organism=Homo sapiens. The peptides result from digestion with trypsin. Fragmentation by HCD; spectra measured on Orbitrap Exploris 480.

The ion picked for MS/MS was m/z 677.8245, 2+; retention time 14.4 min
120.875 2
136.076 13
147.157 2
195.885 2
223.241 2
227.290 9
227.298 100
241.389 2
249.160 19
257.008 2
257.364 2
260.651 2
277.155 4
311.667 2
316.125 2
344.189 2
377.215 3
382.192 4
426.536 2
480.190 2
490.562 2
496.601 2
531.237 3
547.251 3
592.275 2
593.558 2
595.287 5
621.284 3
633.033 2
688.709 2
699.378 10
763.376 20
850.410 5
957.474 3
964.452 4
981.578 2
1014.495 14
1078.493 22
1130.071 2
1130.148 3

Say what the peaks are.
136.076: Imm-Y; 249.160: a2+; 277.155: b2+; 316.125: int GGNS; 377.215: y3+; 382.192: y7++; 531.237: y11-NH3++; 592.275: b6+; 595.287: y5+; 621.284: y12++; 699.378: y7-CH4SO+; 763.376: y7+; 850.410: y8+; 957.474: y10-CH4SO+; 964.452: y9+; 1014.495: y11-CH4SO+; 1078.493: y11+

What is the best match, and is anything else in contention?
IYGGNSPAAM[+15.9949]TTR [99%]

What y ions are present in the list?
y3, y5, y7, y8, y9, y11 and y12.